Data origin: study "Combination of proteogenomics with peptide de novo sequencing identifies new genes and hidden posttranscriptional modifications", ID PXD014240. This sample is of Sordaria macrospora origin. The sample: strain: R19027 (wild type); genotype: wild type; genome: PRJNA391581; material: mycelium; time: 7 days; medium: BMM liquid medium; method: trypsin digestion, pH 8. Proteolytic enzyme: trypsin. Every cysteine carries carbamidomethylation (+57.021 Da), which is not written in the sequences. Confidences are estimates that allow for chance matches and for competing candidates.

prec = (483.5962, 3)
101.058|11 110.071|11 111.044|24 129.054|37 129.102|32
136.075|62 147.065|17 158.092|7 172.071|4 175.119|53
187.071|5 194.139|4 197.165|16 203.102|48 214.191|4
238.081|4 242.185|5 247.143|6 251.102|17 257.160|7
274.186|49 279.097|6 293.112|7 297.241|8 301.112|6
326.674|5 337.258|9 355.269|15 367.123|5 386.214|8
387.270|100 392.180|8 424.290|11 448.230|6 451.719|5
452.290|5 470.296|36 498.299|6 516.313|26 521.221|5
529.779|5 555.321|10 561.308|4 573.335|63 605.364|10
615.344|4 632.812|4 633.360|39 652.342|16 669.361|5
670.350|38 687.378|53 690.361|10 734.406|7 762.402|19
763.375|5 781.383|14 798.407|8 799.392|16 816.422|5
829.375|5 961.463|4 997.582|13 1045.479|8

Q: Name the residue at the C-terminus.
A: Residue: arginine (R).

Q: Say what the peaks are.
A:
- 175.12: y1
- 274.19: y2
- 387.27: y3
- 194.14: y3^2+
- 516.31: y4
- 573.34: y5
- 687.38: y6
- 816.42: y7
- 242.19: b2
- 355.27: b3
- 470.30: b4
- 633.36: b5
- 762.40: b6
- 158.09: y1-17
- 257.16: y2-17
- 498.30: y4-18
- 555.32: y5-18
- 669.36: y6-18
- 670.35: y6-17
- 798.41: y7-18
- 799.39: y7-17
- 337.26: b3-18
- 452.29: b4-18
- 615.34: b5-18
- 1045.48: b9-17
- 214.19: a2
- 605.36: a5
- 734.41: a6
- 172.07: int NG
- 187.07: int GE
- 251.10: int DY-28
- 279.10: int DY
- 293.11: int YE
- 301.11: int ENG
- 392.18: int LDY
- 521.22: int LDYE
- 136.08: imm. Y

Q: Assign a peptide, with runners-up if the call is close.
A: KILDYENGEIVR
Estimated confidence: almost certain

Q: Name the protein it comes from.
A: V-type proton ATPase subunit H (SMACR_04272, A0A8S9A232), residues 393 to 404.